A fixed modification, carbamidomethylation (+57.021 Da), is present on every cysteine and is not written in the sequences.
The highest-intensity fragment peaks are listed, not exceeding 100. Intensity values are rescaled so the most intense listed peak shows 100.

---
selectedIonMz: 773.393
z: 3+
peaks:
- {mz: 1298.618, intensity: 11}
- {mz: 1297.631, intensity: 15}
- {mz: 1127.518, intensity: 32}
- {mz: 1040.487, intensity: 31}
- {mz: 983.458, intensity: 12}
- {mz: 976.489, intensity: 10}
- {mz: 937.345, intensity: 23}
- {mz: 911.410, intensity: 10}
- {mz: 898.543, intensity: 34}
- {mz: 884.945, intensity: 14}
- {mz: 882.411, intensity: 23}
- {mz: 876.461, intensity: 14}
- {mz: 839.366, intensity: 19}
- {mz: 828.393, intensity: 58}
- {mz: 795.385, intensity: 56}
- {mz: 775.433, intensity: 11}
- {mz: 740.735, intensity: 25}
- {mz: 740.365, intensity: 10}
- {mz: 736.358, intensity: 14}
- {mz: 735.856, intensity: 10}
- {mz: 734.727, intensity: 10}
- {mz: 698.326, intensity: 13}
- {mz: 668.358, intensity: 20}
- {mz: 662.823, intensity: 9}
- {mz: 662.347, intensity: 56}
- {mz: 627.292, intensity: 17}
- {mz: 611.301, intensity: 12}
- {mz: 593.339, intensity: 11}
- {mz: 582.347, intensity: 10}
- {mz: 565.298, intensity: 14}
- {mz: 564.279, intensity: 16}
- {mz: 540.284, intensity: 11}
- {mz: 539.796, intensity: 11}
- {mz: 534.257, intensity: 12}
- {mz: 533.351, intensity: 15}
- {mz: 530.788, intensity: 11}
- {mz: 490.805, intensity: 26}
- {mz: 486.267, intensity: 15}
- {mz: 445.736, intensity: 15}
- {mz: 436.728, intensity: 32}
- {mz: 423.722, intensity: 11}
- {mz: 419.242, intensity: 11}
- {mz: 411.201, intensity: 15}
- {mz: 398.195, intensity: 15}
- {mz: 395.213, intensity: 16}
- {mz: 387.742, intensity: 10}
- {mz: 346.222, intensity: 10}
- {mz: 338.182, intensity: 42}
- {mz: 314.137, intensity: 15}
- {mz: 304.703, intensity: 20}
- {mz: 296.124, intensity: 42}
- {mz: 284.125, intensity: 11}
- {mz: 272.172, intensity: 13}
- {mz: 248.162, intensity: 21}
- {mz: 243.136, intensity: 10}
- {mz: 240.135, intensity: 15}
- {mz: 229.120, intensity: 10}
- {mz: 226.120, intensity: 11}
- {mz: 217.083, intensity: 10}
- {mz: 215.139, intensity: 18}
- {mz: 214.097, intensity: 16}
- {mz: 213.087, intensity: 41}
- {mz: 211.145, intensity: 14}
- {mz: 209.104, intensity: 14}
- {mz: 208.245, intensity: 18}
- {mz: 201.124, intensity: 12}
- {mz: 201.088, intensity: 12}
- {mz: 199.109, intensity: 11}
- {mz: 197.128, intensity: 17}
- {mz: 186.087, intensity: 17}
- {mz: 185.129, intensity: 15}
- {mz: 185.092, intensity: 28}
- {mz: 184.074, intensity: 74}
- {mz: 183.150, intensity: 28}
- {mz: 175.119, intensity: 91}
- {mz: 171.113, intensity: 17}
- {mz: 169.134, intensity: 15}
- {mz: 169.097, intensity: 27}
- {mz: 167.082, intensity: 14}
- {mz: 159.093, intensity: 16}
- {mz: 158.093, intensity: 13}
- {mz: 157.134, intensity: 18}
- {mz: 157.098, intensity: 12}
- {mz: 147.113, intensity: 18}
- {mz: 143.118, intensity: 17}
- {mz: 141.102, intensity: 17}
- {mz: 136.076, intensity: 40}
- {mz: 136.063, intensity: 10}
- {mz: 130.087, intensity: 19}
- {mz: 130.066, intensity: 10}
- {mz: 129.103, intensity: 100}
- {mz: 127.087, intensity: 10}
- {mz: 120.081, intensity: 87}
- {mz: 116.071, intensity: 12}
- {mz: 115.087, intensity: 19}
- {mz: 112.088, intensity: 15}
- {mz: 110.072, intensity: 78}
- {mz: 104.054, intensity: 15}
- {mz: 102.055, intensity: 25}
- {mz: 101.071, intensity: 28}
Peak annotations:
  175.119 y1
  611.301 y5
  698.326 y6
  795.385 y7
  398.195 y7^2
  882.411 y8
  983.458 y9
  1040.487 y10
  1127.518 y11
  564.279 y11^2
  1297.631 y13
  539.796 b9^2
  668.358 b12^2
  158.093 y1-NH3
  248.162 b4-H3PO4^2
  304.703 b5-H3PO4^2
  395.213 b6-H2O^2
  445.736 b7-H2O^2
  490.805 b9-H3PO4^2
  530.788 b9-H2O^2
  740.735 parent-H3PO4^3
  104.054 Imm-M
  112.088 Imm-R-NH3
  120.081 Imm-F
  1298.618 y13 13C
Proposed peptide: RRLS[+79.9663]ITTLGLSGTSPSASFMR
Chance of being right: 0.95
Elemental formula: C95H165N30O33PS; Theoretical neutral mass: 2317.1614 Da; Matched intensity: 29%; Backbone bonds with an ion: 10 of 20; Observed mass: 2317.157 Da; Order not fixed by the main ion series: R1-L8, A17-M20

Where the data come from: The biological source of the sample is Neurospora crassa. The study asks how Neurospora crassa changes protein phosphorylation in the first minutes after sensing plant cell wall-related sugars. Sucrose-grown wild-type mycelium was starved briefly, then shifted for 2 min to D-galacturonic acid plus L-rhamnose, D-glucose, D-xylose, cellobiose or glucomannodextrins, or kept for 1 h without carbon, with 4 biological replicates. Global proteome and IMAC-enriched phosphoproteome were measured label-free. Recorded for this sample: strain: FGSC 2489; genotype: wild type; medium: Vogel's salts, pre-grown on 2% sucrose; treatment: D-galacturonic acid + L-rhamnose; dose: 1 mM each; time: 2 minute; extract: IMAC phosphopeptide enrichment. Measured on Q Exactive.